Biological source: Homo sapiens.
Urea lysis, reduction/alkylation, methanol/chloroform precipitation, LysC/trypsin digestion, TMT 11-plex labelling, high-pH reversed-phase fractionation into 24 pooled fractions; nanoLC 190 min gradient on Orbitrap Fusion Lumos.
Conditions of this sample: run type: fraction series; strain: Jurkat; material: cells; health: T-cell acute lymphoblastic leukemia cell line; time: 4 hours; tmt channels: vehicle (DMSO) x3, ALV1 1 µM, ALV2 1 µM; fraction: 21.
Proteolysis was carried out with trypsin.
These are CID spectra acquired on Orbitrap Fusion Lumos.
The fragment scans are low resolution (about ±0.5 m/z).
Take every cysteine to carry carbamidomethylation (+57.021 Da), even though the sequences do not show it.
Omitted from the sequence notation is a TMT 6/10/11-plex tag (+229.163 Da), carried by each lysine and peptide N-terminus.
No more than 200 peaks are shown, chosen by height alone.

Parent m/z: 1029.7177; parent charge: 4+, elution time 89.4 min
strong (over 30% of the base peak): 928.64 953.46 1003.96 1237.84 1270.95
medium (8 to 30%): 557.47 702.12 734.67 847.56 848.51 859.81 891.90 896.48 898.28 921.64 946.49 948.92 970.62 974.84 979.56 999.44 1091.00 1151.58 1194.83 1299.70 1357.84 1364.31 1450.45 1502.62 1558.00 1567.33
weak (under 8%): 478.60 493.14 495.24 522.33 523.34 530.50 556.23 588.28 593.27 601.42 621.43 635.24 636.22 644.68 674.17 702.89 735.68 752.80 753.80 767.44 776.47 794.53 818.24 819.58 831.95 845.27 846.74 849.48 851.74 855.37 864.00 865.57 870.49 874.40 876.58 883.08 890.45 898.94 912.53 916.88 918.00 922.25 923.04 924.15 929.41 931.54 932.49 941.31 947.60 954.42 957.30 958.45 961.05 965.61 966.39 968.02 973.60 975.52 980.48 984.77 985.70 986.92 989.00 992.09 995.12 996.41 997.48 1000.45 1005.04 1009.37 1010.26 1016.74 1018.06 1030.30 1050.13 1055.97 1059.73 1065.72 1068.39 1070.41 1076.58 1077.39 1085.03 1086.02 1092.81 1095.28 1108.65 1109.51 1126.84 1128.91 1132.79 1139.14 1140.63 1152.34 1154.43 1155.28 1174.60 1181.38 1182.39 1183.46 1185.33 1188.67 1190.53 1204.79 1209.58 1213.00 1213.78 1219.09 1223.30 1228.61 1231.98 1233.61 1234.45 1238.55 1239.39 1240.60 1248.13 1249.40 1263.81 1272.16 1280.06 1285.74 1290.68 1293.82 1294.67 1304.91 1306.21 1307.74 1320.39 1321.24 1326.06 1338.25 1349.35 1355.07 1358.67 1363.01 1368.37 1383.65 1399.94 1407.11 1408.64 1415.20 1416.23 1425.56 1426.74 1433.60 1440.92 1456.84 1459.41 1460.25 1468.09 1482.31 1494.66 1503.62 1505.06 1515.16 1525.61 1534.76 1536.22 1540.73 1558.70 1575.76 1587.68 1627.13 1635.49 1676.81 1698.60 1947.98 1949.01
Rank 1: EYVLLHESSDTSEIDRKDDEDEEEEEEVSDS
Match confidence: 0.99
Calculated monoisotopic mass: 4114.8392 Da
Error: +0.6 ppm
Matched intensity: 18%
Bonds covered: 13 of 30
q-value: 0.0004
Protein: Smad nuclear-interacting protein 1 (SNIP1, Q8TAD8)
Position in protein: 366-396
Species: Homo sapiens
Measured neutral mass: 4114.842 Da
Order not shown by the fragments: E1-Y2, H6-E7, T11-S12, E13-D15, R16-D18, D19-D21, E26-S29, D30-S31
Ion assignments:
979.56 b21^3+
1151.58 b25^3+
734.67 b4
1502.62 y24^2+
557.47 b7^2+
847.56 b5
702.12 b10^2+ or b16^3+
1299.70 b29^3+
1357.84 y21^2+
859.81 b18^3+
974.84 b15^2+
1558.00 y25-H2O^2+ or y25-NH3^2+
621.43 b3
1263.81 y19^2+
1085.03 y16^2+
1415.20 y22^2+
522.33 b2
1947.98 b15
735.68 b4 iso1
1949.01 b15 iso1